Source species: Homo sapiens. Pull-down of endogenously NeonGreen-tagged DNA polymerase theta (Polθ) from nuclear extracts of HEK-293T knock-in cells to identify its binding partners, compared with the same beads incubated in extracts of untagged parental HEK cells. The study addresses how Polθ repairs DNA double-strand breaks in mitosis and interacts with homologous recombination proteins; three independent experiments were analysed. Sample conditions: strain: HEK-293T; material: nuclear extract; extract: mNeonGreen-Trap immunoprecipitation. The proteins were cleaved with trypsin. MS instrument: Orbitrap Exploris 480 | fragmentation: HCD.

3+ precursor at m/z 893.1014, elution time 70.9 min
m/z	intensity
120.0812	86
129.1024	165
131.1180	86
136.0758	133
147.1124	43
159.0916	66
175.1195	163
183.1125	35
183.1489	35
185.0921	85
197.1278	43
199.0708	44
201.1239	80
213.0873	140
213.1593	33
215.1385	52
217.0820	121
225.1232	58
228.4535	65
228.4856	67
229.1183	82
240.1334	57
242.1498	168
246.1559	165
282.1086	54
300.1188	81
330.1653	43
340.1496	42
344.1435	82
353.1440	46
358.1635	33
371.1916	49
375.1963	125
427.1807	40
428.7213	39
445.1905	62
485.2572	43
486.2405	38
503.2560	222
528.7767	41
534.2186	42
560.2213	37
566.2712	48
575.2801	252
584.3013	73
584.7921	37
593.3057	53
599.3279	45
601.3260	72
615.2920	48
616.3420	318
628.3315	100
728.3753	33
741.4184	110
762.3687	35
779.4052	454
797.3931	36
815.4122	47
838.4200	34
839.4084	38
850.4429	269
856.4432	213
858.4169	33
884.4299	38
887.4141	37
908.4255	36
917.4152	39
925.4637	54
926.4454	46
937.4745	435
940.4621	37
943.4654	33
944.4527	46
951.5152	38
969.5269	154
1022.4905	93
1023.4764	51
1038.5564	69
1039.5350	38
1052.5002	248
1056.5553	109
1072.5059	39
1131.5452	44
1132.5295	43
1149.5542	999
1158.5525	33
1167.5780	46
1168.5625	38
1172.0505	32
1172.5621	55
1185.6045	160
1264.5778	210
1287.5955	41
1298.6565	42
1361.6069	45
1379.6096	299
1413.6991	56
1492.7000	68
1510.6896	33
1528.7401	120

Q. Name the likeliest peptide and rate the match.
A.
1) LQEKELDLSELDDPDSAYLQEAR (high)

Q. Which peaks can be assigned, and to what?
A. imm Y (136.0758), y1 (175.1195), int LS-H2O (183.1125), int DP-CO (185.0921), int SE-H2O (199.0708), int LS (201.1239), int DP (213.0873), int SE (217.0820), b2-NH3 (225.1232), int LD (229.1183), b2 (242.1498), y2 (246.1559), int PDS-H2O (282.1086), int PDS (300.1188), int LSE (330.1653), int ELD-H2O (340.1496), int LDD (344.1435), int ELD (358.1635), b3 (371.1916), y3 (375.1963), b7^2 (428.7213), int DLSE (445.1905), y4 (503.2560), b9^2 (528.7767), int PDSAY (534.2186), y10-H2O^2 (566.2712), y10^2 (575.2801), b10-H2O^2 (584.3013), b10-NH3^2 (584.7921), b10^2 (593.3057), y5 (616.3420), b5 (628.3315), b6 (741.4184), y6-NH3 (762.3687), y6 (779.4052), b7-H2O (838.4200), b7-NH3 (839.4084), y7 (850.4429), b7 (856.4432), precursor-NH3^3 (887.4141), y8 (937.4745), b8-H2O (951.5152), b8 (969.5269), b9-H2O (1038.5564), b9-NH3 (1039.5350), y9 (1052.5002), b9 (1056.5553), y10-H2O (1131.5452), y10-NH3 (1132.5295), y10 (1149.5542), b10-H2O (1167.5780), b10-NH3 (1168.5625), b10 (1185.6045), y11 (1264.5778), y12-H2O (1361.6069), y12 (1379.6096), b12 (1413.6991), y13 (1492.7000), b13 (1528.7401)

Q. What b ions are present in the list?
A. b2, b3, b5, b6, b7, b8, b9, b10, b12 and b13.

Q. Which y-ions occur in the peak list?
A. y1, y2, y3, y4, y5, y6, y7, y8, y9, y10, y11, y12 and y13.